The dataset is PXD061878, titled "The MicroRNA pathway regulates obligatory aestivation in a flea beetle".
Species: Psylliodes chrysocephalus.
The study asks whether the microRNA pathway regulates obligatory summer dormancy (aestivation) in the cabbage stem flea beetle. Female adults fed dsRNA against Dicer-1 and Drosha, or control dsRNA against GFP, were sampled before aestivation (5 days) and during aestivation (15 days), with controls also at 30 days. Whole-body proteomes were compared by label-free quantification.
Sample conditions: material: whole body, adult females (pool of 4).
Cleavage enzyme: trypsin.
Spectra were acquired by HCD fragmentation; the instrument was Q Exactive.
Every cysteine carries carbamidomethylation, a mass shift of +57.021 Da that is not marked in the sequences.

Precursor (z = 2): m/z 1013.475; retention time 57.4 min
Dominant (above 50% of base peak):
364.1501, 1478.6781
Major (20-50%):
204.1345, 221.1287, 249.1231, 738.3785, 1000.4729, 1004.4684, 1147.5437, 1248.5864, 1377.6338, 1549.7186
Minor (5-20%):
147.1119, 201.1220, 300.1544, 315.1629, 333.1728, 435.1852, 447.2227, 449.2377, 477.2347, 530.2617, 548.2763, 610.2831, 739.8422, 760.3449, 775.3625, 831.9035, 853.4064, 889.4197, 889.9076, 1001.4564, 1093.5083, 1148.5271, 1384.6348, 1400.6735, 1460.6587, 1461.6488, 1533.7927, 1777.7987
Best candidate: TFDLATETFFDKYNEGK
Confidence: 99%
Calculated monoisotopic mass: 2024.9367 Da | Intensity explained: 87% | Backbone bonds with an ion: 14 of 16 | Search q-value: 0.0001 | Organism: Psylliodes chrysocephalus | Residues the ladder does not order: T1-F2, N14-E15
Peaks accounted for:
mz,ion
364.1501,b3
1478.6781,y12
221.1287,a2
1248.5864,y10
1549.7186,y13
204.1345,y2
249.1231,b2
1000.4729,y8
1004.4684,precursor-H2O++
738.3785,y6
1377.6338,y11
1147.5437,y9
831.9035,y14++
447.2227,y4
610.2831,y5
889.4197,y15++
477.2347,b4
530.2617,b5-H2O
853.4064,y7
548.2763,b5
775.3625,y13++
739.8422,y12++
449.2377,a4
300.1544,int(DLA)
1461.6488,y12-NH3
147.1119,y1
315.1629,y3-H2O
1460.6587,y12-H2O
760.3449,b7-H2O